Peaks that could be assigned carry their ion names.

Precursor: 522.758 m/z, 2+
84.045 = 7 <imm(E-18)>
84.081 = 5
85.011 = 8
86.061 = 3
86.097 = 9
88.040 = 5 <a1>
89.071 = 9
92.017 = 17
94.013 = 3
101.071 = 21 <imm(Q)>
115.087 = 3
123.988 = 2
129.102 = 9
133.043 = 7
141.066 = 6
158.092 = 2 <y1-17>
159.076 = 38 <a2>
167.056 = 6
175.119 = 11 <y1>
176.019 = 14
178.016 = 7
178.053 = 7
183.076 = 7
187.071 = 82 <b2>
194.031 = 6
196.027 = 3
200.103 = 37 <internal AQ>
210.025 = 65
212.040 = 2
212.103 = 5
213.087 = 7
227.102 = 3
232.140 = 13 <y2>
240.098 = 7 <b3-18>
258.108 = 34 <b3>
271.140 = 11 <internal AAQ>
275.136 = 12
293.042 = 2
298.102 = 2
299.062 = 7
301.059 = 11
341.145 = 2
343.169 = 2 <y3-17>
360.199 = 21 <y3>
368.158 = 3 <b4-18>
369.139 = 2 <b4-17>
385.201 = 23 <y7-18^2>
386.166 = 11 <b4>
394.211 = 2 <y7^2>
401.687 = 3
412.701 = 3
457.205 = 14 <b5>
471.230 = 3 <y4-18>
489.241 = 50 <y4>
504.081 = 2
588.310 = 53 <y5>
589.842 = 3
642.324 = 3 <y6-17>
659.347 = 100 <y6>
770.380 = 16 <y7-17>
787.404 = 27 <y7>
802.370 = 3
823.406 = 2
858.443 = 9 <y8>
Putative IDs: {"DAAQAVEQGR": "very strong"}
Chemical formula: C41H69N15O17 | Calculated mass: 1043.4996 Da | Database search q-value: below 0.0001 | Order taken from the database: D1-A2

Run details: Sampled organism(s): Pseudomonas aeruginosa PAO1. Recorded for this sample: strain: PAO1; material: cell lysate; medium: iron-starvation medium. For digestion, trypsin was used. Run on Q Exactive.